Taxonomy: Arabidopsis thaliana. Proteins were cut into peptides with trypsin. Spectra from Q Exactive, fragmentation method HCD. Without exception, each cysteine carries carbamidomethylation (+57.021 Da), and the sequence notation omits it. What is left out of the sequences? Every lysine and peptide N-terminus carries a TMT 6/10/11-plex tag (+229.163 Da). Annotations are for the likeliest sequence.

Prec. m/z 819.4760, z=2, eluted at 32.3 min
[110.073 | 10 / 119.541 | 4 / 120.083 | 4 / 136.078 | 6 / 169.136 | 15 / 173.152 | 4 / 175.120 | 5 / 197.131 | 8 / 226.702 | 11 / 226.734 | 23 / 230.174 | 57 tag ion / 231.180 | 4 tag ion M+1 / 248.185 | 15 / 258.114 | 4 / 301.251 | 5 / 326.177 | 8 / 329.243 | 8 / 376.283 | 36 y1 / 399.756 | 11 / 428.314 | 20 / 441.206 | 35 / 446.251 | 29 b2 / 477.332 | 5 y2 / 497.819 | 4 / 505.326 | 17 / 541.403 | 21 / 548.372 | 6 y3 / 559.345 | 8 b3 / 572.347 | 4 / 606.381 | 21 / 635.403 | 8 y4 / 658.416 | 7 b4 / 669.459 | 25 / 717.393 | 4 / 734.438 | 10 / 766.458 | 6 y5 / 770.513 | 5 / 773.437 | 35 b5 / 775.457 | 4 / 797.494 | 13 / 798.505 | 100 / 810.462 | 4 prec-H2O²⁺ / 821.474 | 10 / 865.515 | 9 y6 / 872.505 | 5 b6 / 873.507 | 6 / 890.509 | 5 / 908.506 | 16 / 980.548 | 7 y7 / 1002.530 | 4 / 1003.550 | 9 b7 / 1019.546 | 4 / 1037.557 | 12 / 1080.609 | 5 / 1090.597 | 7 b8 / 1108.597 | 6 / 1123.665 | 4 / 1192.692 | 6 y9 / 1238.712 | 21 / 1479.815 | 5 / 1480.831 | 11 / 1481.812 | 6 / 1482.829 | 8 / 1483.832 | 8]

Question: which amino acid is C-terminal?
K = lysine.

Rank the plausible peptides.
TDIVDVMSATK (99%)
Looks chimeric with: VVIQEPVEDLAESSQTEK (3+), giving b2 = 428.314, y2 = 505.326, b3 = 541.403, y3 = 606.381, b4 = 669.459, y4 = 734.438, b5 = 798.505, y5 = 821.474, y6 = 908.506, y7 = 1037.557, y8 = 1108.597, b8 = 1123.665, b9 = 1238.712